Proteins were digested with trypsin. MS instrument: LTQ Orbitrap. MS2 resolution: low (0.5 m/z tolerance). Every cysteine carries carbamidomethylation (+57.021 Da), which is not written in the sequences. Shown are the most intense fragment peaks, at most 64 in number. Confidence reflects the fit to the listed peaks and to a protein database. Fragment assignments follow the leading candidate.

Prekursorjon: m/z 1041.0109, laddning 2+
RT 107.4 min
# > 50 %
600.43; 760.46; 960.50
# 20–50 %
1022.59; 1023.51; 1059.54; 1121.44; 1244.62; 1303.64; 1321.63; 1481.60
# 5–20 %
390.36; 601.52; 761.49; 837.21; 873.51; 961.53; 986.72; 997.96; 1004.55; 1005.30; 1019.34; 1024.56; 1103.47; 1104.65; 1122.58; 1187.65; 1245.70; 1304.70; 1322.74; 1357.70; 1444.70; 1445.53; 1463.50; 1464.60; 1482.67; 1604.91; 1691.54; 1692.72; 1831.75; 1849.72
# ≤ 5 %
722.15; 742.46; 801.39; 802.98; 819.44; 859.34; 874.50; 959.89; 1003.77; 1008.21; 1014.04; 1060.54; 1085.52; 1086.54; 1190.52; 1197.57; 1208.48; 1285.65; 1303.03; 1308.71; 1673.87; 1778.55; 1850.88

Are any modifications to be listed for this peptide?
No.

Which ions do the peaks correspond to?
{"y4": 390.36, "y6": 600.43, "y7": 760.46, "y8": 873.51, "y9": 960.50, "y10": 1059.54, "y11": 1187.65, "y12": 1244.62, "y13": 1357.70, "y14": 1444.70, "y15": 1604.91, "y15++": 802.98, "y16++": 859.34, "b7": 837.21, "b9": 1022.59, "b10": 1121.44, "b11": 1208.48, "b12": 1321.63, "b13": 1481.60, "b15": 1691.54, "b17": 1849.72, "y7-H2O": 742.46, "b7-H2O": 819.44, "b9-H2O": 1004.55, "b9-NH3": 1005.30, "b10-H2O": 1103.47, "b11-H2O": 1190.52, "b12-H2O": 1303.64, "b13-H2O": 1463.50, "b15-H2O": 1673.87, "b17-H2O": 1831.75, "y6 isotope": 601.52, "y7 isotope": 761.49, "y8 isotope": 874.50, "y9 isotope": 961.53, "y10 isotope": 1060.54, "b10-H2O isotope": 1104.65, "b10 isotope": 1122.58, "y12 isotope": 1245.70, "b12 isotope": 1322.74, "y14 isotope": 1445.53, "b13 isotope": 1482.67, "b15 isotope": 1692.72, "b17 isotope": 1850.88}

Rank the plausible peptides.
{"TFDLCSLGQVSLCPLSAGR": "secure"}

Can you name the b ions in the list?
b7, b9, b10, b11, b12, b13, b15 and b17.

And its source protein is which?
Flavin carrier protein 2 (FLC2, P39719), residues 99 to 117.

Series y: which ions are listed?
y4, y6, y7, y8, y9, y10, y11, y12, y13, y14, y15 and y16.